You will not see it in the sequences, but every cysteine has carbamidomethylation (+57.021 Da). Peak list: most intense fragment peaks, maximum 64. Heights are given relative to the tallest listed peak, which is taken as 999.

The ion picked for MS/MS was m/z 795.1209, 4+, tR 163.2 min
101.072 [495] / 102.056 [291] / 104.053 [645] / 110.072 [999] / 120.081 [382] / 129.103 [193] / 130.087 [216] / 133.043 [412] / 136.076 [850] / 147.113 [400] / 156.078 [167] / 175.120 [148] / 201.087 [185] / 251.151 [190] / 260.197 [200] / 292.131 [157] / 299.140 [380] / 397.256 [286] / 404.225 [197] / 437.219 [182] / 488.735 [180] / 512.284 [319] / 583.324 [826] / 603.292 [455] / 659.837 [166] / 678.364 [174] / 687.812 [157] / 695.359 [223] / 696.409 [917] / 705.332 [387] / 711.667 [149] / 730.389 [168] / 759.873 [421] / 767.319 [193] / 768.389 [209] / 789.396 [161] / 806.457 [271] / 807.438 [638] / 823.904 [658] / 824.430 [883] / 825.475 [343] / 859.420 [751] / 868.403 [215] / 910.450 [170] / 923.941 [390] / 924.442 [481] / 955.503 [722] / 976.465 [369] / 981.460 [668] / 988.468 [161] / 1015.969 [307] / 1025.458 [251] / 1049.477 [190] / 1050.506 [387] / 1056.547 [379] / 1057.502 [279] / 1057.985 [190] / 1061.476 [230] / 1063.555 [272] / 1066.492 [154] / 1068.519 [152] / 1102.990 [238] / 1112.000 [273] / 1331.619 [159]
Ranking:
#1 YYQHLYSIHLAEQAEDCTMQLADHIK (99%)
Elemental formula: C140H209N37O44S2 | Intensity explained: 74% | Cleavages seen: 19 of 25 | Source protein: Dynactin subunit 1 (DCTN1, P35458) | Residues: 719-744
Ion assignments:
147.113: y1 +K
260.197: y2 +I
397.256: y3 +H
512.284: y4 +D
583.324: y5 +A
696.409: y6 +L
955.503: y8 +MQ
1056.547: y9 +T
1331.619: y11 +DC
705.332: b5
868.403: b6 +Y
1068.519: b8 +SI
603.292: b9^2 +H
659.837: b10^2 +L
695.359: b11^2 +A
759.873: b12^2 +E
823.904: b13^2 +Q
859.420: b14^2 +A
923.941: b15^2 +E
981.460: b16^2 +D
1061.476: b17^2 +C
1112.000: b18^2 +T
129.103: y1-H2O
130.087: y1-NH3
806.457: y7-H2O
807.438: y7-NH3
404.225: y7-NH3^2
1050.506: b8-H2O
1102.990: b18-H2O^2
299.140: a2
201.087: int(AE)
251.151: int(HL)
292.131: int(YQ)
101.072: immonium Q
102.056: immonium E
104.053: immonium M
110.072: immonium H
133.043: immonium C(cam)
136.076: immonium Y
924.442: b15^2 isotope

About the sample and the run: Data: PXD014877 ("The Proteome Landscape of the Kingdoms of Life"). Experimental condition: organism: Gallus gallus; fraction: high-pH fraction 7. The sample was digested using trypsin. Spectra from Q Exactive, fragmentation method HCD.